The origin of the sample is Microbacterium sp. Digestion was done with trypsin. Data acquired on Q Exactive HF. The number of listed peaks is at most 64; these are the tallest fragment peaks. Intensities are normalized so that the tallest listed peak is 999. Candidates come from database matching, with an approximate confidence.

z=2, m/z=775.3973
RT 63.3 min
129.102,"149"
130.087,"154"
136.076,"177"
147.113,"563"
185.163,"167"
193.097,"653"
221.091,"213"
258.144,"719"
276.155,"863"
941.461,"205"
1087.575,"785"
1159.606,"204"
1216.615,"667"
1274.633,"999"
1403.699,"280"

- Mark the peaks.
  147.113,y1 +K
276.155,y2 +E
1087.575,y9
1216.615,y10 +E
221.091,b2 +GY
1159.606,b10
1274.633,b11 +D
1403.699,b12 +E
129.102,y1-H2O
130.087,y1-NH3
258.144,y2-H2O
193.097,a2
136.076,imm Y

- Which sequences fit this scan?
  GYIEGQLRELDEK, firm

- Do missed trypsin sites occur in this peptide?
  1 altogether: after R8.

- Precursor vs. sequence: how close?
  Since the calculated m/z is 775.3965, the error works out to +1.1 ppm.

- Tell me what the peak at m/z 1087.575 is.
  The signal at m/z 1087.575 is annotated y9: the last 9 residues (GQLRELDEK), charge 1+.

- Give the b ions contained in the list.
  b2, b10, b11 and b12.